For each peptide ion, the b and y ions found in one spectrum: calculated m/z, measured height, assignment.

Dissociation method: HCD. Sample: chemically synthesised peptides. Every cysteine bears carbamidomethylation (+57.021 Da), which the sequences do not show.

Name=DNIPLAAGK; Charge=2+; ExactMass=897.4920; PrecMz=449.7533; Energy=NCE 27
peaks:
(204.134,4) = y2+
(230.077,92) = b2+
(275.171,7) = y3+
(278.676,6) = y6++
(335.218,2) = y7++
(343.161,5) = b3+
(346.208,9) = y4+
(459.293,8) = y5+
(556.345,100) = y6+
(669.429,8) = y7+

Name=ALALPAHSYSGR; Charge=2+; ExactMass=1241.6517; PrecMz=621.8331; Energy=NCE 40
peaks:
(175.119,88) = y1+
(185.128,100) = b2+
(232.140,4) = y2+
(256.166,57) = b3+
(319.172,3) = y3+
(353.667,22) = y6++
(389.186,5) = y7++
(437.712,17) = y8++
(482.236,7) = y4+
(569.268,29) = y5+
(586.315,8) = y11++
(706.327,15) = y6+
(777.364,14) = y7+
(874.417,82) = y8+
(987.501,11) = y9+
(1058.538,8) = y10+

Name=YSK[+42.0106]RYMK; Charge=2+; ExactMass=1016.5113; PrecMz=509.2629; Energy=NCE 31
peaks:
(147.113,51) = y1+
(251.103,10) = b2+
(278.153,13) = y2+
(289.158,4) = b4++
(370.690,7) = b5++
(384.215,14) = y5++
(421.208,2) = b3+
(427.731,63) = y6++
(436.210,1) = b6++
(441.217,6) = y3+
(577.309,25) = b4+
(597.318,18) = y4+
(740.373,25) = b5+
(767.423,45) = y5+
(854.455,100) = y6+
(871.413,54) = b6+

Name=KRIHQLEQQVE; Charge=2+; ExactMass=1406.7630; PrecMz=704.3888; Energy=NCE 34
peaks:
(148.060,15) = y1+
(247.129,11) = y2+
(285.203,5) = b2+
(332.206,2) = b5++
(375.187,4) = y3+
(388.748,6) = b6++
(398.287,3) = b3+
(453.269,13) = b7++
(503.246,1) = y4+
(517.299,42) = b8++
(535.346,18) = b4+
(581.328,100) = b9++
(630.862,38) = b10++
(663.405,15) = b5+
(776.489,12) = b6+
(905.532,22) = b7+
(1033.590,14) = b8+
(1161.649,6) = b9+

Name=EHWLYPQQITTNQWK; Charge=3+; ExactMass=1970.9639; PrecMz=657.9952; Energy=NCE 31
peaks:
(147.113,9) = y1+
(267.109,35) = b2+
(333.192,18) = y2+
(365.171,2) = b5++
(389.198,3) = y6++
(413.698,4) = b6++
(453.188,54) = b3+
(461.251,6) = y3+
(477.727,7) = b7++
(541.756,7) = b8++
(566.272,60) = b4+
(575.294,18) = y4+
(622.325,10) = y10++
(676.341,31) = y5+
(703.857,2) = y11++
(729.336,93) = b5+
(777.389,100) = y6+
(826.388,7) = b6+
(890.473,46) = y7+
(954.447,15) = b7+
(1018.532,24) = y8+
(1082.505,13) = b8+
(1146.590,2) = y9+
(1406.706,1) = y11+

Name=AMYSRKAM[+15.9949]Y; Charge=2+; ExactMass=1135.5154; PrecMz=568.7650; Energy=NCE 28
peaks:
(182.081,6) = y1+
(203.085,43) = b2+
(329.117,25) = y2+
(366.148,6) = b3+
(386.195,9) = y6++
(400.154,10) = y3+
(404.710,9) = b7++
(453.180,3) = b4+
(467.726,100) = y7++
(478.228,60) = b8++
(528.249,16) = y4+
(533.246,66) = y8++
(609.281,9) = b5+
(684.350,8) = y5+
(737.376,27) = b6+
(771.382,42) = y6+
(808.413,30) = b7+
(934.445,84) = y7+
(955.449,3) = b8+
(1065.486,5) = y8+

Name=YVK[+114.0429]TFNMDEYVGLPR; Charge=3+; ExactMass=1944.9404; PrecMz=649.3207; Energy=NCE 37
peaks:
(175.119,16) = y1+
(263.139,9) = b2+
(272.172,21) = y2+
(385.256,8) = y3+
(442.277,100) = y4+
(505.277,7) = b3+
(541.346,56) = y5+
(606.325,3) = b4+
(704.409,36) = y6+
(753.393,3) = b5+
(833.452,21) = y7+
(867.436,5) = b6+
(948.479,16) = y8+
(1079.519,5) = y9+
(1193.562,3) = y10+
(1340.630,3) = y11+

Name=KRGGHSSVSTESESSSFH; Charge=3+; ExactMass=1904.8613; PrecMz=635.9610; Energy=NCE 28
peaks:
(156.077,67) = y1+
(268.656,10) = b5++
(303.145,14) = y2+
(312.172,19) = b6++
(355.688,48) = b7++
(390.177,10) = y3+
(405.222,100) = b8++
(448.738,48) = b9++
(477.209,10) = y4+
(499.262,24) = b10++
(536.305,14) = b5+
(563.784,62) = b11++
(564.241,24) = y5+
(607.300,24) = b12++
(623.337,5) = b6+
(671.821,24) = b13++
(693.284,14) = y6+
(715.337,10) = b14++
(780.316,57) = y7+
(802.369,10) = b16++
(809.438,14) = b8+
(875.903,19) = b17++
(909.358,29) = y8+
(1010.406,29) = y9+
(1097.438,48) = y10+
(1196.507,5) = y11+

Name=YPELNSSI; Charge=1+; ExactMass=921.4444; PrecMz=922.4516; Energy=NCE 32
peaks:
(219.134,7) = y2+
(261.123,48) = b2+
(306.166,7) = y3+
(390.166,100) = b3+
(420.209,4) = y4+
(503.250,33) = b4+
(617.293,23) = b5+
(704.325,12) = b6+
(759.388,18) = y7+
(791.357,5) = b7+

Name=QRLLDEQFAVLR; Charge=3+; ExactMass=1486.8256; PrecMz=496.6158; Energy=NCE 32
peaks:
(175.119,19) = y1+
(285.167,8) = b2+
(288.203,22) = y2+
(303.192,4) = y5++
(313.685,5) = b5++
(378.206,11) = b6++
(387.271,43) = y3+
(398.251,10) = b3+
(442.235,4) = b7++
(458.309,100) = y4+
(511.335,18) = b4+
(515.769,3) = b8++
(605.377,92) = y5+
(626.362,48) = b5+
(733.436,12) = y6+
(755.405,33) = b6+
(862.478,2) = y7+
(883.463,30) = b7+
(977.505,2) = y8+

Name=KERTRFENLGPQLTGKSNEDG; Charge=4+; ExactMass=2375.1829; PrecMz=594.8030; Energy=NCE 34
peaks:
(191.066,11) = y2+
(392.216,2) = b9+++
(404.178,1) = y8++
(411.223,9) = b10+++
(443.574,3) = b11+++
(474.257,2) = b7++
(486.260,4) = b12+++
(523.955,2) = b13+++
(531.278,13) = b8++
(557.637,3) = b14+++
(587.820,9) = b9++
(616.331,100) = b10++
(648.353,1) = b17+++
(649.279,2) = y6+
(664.857,6) = b11++
(686.368,2) = b18+++
(706.300,13) = y7+
(728.886,71) = b12++
(729.382,54) = b19+++
(767.724,2) = b20+++
(785.428,11) = b13++
(807.348,15) = y8+
(835.952,2) = b14++
(864.463,4) = b15++
(920.432,4) = y9+